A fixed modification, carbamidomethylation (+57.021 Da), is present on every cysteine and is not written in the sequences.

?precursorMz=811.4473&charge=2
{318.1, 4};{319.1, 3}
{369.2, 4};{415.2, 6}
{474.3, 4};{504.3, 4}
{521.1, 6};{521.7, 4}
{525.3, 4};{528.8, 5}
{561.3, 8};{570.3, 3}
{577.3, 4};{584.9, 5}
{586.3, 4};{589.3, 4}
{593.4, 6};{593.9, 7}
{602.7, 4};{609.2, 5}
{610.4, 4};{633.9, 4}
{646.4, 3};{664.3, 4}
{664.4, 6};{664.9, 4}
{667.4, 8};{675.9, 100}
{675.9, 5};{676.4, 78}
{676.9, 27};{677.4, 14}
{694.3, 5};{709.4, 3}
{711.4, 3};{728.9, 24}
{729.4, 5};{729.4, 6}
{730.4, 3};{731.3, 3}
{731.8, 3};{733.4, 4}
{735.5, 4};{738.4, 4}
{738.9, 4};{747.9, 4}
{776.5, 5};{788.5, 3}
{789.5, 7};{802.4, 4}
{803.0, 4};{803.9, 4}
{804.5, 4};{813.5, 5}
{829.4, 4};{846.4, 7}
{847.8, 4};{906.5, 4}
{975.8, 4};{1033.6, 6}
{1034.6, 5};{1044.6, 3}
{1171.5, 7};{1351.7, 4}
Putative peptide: TGLPGYKEIRVLEF, strong, 90%
Precursor error: -4.6 ppm | Share of listed intensity explained: 33% | Bond coverage: 5 of 13 | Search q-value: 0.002 | Order not shown by the fragments: T1-L3, G5-Y6, K7-E8, I9-E13
Ions assigned:
- 369.2: b4
- 561.3: a6
- 589.3: b6
- 646.4: y5-NH3
- 675.9: y11^2
- 728.9: b13^2
- 776.5: y6
- 829.4: b8-NH3
- 846.4: b8
- 1033.6: y8
- 1034.6: y8+i

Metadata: Organism(s): Homo sapiens. Sample conditions: material: neural retina; clinical group: healthy (no visual impairment). enzyme=chymotrypsin. Acquisition instrument: timsTOF Pro 2. Expect fragment mass errors of up to 0.5 m/z.